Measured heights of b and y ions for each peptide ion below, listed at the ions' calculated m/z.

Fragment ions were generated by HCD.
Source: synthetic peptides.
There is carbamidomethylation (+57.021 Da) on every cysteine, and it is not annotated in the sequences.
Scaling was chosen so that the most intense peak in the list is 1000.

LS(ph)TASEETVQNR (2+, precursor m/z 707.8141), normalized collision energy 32
mz 175.119 i 90 annotation y1, mz 281.090 i 60 annotation b2, mz 289.162 i 160 annotation y2, mz 382.137 i 20 annotation b3, mz 417.220 i 370 annotation y3, mz 453.174 i 20 annotation b4, mz 481.731 i 30 annotation y8 2+, mz 516.289 i 250 annotation y4, mz 617.337 i 590 annotation y5, mz 746.379 i 730 annotation y6
mz 875.422 i 490 annotation y7, mz 962.454 i 1000 annotation y8, mz 1033.491 i 360 annotation y9, mz 1134.539 i 160 annotation y10, mz 1301.537 i 20 annotation y11

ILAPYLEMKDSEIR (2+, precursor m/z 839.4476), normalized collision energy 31
mz 175.119 i 70 annotation y1, mz 227.175 i 270 annotation b2, mz 288.203 i 130 annotation y2, mz 298.213 i 70 annotation b3, mz 417.246 i 10 annotation y3, mz 504.278 i 110 annotation y4, mz 558.329 i 10 annotation b5, mz 560.787 i 60 annotation y9 2+, mz 619.305 i 50 annotation y5, mz 642.319 i 70 annotation y10 2+
mz 690.845 i 1000 annotation y11 2+, mz 726.364 i 500 annotation y12 2+, mz 747.400 i 120 annotation y6, mz 782.906 i 60 annotation y13 2+, mz 878.440 i 130 annotation y7, mz 1007.483 i 200 annotation y8, mz 1120.567 i 120 annotation y9, mz 1174.618 i 10 annotation b10, mz 1283.630 i 80 annotation y10, mz 1380.683 i 290 annotation y11
mz 1451.720 i 80 annotation y12

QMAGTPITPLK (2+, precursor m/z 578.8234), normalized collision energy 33
mz 147.113 i 320 annotation y1, mz 260.106 i 110 annotation b2, mz 260.197 i 110 annotation y2, mz 331.143 i 50 annotation b3, mz 334.721 i 160 annotation y6 2+, mz 357.250 i 1000 annotation y3, mz 458.297 i 370 annotation y4, mz 489.213 i 10 annotation b5, mz 571.381 i 40 annotation y5, mz 668.434 i 780 annotation y6
mz 769.482 i 70 annotation y7, mz 826.503 i 200 annotation y8, mz 897.540 i 450 annotation y9, mz 1028.581 i 50 annotation y10

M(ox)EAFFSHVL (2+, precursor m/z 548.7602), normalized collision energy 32
mz 132.102 i 900 annotation y1, mz 231.170 i 230 annotation y2, mz 277.085 i 1000 annotation b2, mz 348.122 i 940 annotation b3, mz 368.229 i 460 annotation y3, mz 433.679 i 330 annotation b7 2+, mz 455.261 i 480 annotation y4, mz 495.191 i 120 annotation b4, mz 602.330 i 360 annotation y5, mz 729.291 i 210 annotation b6
mz 749.398 i 410 annotation y6, mz 820.435 i 460 annotation y7, mz 866.350 i 110 annotation b7, mz 949.478 i 200 annotation y8

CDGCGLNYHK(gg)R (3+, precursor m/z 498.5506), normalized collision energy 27
mz 175.119 i 120 annotation y1, mz 276.065 i 180 annotation b2, mz 277.662 i 60 annotation y3 2+, mz 333.086 i 140 annotation b3, mz 416.215 i 80 annotation y5 2+, mz 417.257 i 110 annotation y2, mz 472.757 i 120 annotation y6 2+, mz 501.267 i 520 annotation y7 2+, mz 554.316 i 140 annotation y3, mz 581.283 i 290 annotation y8 2+
mz 609.793 i 1000 annotation y9 2+, mz 667.307 i 540 annotation y10 2+, mz 717.379 i 120 annotation y4, mz 831.422 i 140 annotation y5, mz 1001.528 i 70 annotation y7

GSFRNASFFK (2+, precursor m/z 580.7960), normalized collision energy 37
mz 145.061 i 40 annotation b2, mz 147.113 i 870 annotation y1, mz 294.181 i 560 annotation y2, mz 317.159 i 30 annotation b6 2+, mz 360.675 i 30 annotation b7 2+, mz 434.209 i 20 annotation b8 2+, mz 441.250 i 60 annotation y3, mz 448.230 i 160 annotation b4, mz 528.282 i 30 annotation y4, mz 562.273 i 110 annotation b5
mz 633.310 i 160 annotation b6, mz 713.362 i 60 annotation y6, mz 720.342 i 770 annotation b7, mz 867.411 i 1000 annotation b8, mz 869.463 i 20 annotation y7, mz 1014.479 i 210 annotation b9, mz 1016.531 i 10 annotation y8

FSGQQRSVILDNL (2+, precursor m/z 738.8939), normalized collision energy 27
mz 132.102 i 40 annotation y1, mz 235.108 i 150 annotation b2, mz 246.145 i 540 annotation y2, mz 292.129 i 10 annotation b3, mz 361.172 i 300 annotation y3, mz 396.193 i 30 annotation b7 2+, mz 420.188 i 60 annotation b4, mz 445.728 i 220 annotation b8 2+, mz 474.256 i 290 annotation y4, mz 502.270 i 360 annotation b9 2+
mz 548.246 i 30 annotation b5, mz 558.812 i 160 annotation b10 2+, mz 587.340 i 100 annotation y5, mz 593.333 i 10 annotation y10 2+, mz 616.325 i 380 annotation b11 2+, mz 673.347 i 140 annotation b12 2+, mz 704.347 i 90 annotation b6, mz 791.379 i 70 annotation b7, mz 890.448 i 540 annotation b8, mz 929.541 i 40 annotation y8
mz 1003.532 i 1000 annotation b9, mz 1057.600 i 50 annotation y9, mz 1116.616 i 520 annotation b10, mz 1231.643 i 410 annotation b11, mz 1242.680 i 50 annotation y11, mz 1345.686 i 50 annotation b12